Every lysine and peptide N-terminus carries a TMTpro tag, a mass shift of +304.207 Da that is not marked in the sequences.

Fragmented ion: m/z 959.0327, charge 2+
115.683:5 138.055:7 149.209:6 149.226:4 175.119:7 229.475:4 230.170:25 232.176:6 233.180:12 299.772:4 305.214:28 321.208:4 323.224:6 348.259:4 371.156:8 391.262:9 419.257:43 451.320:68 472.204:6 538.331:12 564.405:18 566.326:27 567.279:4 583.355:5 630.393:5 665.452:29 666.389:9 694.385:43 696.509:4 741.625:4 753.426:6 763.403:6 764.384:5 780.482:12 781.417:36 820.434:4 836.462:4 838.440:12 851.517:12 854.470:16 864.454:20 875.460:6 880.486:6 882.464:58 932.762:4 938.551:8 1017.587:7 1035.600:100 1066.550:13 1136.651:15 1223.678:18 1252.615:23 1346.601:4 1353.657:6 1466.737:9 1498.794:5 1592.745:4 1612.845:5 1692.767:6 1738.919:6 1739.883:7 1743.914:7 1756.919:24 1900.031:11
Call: NFQSTPSADTLK, very high
Mods: only the fixed ones | Calculated monoisotopic mass: 1916.0500 Da | Intensity explained: 75% | Bond coverage: 11 of 11 | From protein: Collagen alpha-2(IV) chain (Col4a2, P08122) | Protein positions: 1678-1689 | Protein's organism: Mus musculus | Residues the ladder does not order: none
Assigned peaks: {"tag ion": 305.21, "int(PSAD)": 371.16, "a1": 391.26, "b1": 419.26, "y1": 451.32, "int(PSADT)": 472.20, "a2": 538.33, "y2": 564.41, "b2": 566.33, "y3": 665.45, "a3": 666.39, "b3": 694.39, "a4": 753.43, "b4-H2O": 763.40, "b4-NH3": 764.38, "y4": 780.48, "b4": 781.42, "y5": 851.52, "a5": 854.47, "b5-H2O": 864.45, "b5": 882.46, "y6": 938.55, "y7-H2O": 1017.59, "y7": 1035.60, "b7": 1066.55, "y8": 1136.65, "y9": 1223.68, "b9": 1252.62, "b10": 1353.66, "b11": 1466.74, "y11": 1498.79}

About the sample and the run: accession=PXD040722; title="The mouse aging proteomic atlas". The material is from Mus musculus. Recorded for this sample: strain: C57BL/6J; genotype: wild type; mixed in run: ages 6, 15, 24 and 30 months. Enzyme used for proteolysis: trypsin. The experiment used Orbitrap Fusion Lumos as its mass spectrometer.